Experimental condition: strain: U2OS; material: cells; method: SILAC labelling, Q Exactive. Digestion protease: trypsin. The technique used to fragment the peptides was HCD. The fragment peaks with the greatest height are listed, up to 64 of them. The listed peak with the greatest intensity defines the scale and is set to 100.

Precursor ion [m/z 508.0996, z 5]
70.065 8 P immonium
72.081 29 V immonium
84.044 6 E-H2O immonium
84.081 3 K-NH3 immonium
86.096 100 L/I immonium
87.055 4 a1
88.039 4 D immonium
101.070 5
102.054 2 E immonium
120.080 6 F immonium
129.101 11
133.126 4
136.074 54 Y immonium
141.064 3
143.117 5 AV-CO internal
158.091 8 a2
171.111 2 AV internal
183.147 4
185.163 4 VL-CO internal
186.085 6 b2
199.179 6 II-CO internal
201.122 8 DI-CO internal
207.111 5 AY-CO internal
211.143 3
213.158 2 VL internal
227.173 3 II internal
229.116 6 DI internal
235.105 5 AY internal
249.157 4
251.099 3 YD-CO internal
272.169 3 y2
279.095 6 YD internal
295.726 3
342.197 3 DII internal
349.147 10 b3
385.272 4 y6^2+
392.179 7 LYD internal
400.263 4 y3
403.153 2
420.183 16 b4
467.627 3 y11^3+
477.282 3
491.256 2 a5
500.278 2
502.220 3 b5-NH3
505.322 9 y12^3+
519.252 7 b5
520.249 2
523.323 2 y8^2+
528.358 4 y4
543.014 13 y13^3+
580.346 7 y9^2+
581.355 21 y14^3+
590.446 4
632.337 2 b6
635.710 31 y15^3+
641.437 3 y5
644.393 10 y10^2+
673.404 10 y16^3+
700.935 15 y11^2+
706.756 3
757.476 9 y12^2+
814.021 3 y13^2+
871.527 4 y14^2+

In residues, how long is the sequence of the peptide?
It contains 21 residues.

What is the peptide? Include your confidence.
NAYAVLYDIILKNFEKLKKPR
Match confidence: 0.99

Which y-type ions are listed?
y2, y3, y4, y5, y6, y8, y9, y10, y11, y12, y13, y14, y15 and y16.

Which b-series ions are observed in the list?
b2, b3, b4, b5 and b6.

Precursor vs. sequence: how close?
Expected m/z 508.0988; deviation +1.5 ppm.

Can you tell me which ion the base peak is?
It is L/I immonium at m/z 86.096: the immonium ion of leucine or isoleucine.